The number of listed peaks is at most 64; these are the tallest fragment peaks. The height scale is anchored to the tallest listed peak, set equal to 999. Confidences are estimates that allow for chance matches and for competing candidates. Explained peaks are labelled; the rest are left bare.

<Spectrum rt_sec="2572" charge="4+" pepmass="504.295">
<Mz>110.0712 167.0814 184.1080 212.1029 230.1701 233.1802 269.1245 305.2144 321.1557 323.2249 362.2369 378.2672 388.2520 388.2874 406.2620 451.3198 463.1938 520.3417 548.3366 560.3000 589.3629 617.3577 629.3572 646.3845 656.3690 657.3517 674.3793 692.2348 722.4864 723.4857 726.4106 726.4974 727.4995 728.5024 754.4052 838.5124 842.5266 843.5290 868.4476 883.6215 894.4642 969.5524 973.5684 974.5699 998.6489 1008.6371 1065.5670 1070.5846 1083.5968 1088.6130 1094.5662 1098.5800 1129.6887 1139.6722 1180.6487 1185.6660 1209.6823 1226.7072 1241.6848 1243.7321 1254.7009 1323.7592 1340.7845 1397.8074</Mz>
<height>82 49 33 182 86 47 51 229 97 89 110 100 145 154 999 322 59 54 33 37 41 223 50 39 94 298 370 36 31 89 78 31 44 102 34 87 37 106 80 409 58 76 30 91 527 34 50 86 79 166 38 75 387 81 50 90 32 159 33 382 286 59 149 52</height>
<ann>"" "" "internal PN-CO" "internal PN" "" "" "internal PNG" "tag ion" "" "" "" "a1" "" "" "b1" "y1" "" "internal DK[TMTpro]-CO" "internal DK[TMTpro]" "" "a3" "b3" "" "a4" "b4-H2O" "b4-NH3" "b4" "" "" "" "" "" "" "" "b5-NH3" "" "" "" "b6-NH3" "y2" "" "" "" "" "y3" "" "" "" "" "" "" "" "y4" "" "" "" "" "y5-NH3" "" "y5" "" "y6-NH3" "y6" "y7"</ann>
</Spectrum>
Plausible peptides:
  [TMTpro]-TPNGPNMDK[TMTpro]K[TMTpro] (99%)
Modified residues: a TMTpro tag on the N-terminus, a TMTpro tag on K9 and a TMTpro tag on K10
Formula: C69[13C]21H151N17[15N]6O25S
Explained intensity: 64%
Cleavages seen: 8 of 9
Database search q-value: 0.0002
From protein: Heat shock protein 105 kDa (Hsph1, Q66HA8)
Residues: 816-825
Species: Rattus norvegicus
Observed mass: 2013.151 Da

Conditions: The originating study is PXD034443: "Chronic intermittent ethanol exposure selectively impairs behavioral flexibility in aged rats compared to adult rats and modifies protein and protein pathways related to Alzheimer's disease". Species sampled: Rattus norvegicus. Sample details: material: hippocampus; time: young adult (8 weeks old at start); tmt mix: ethanol gavage and water gavage rats; fraction: 9. Protease: trypsin. What were the spectra measured on? Q Exactive HF.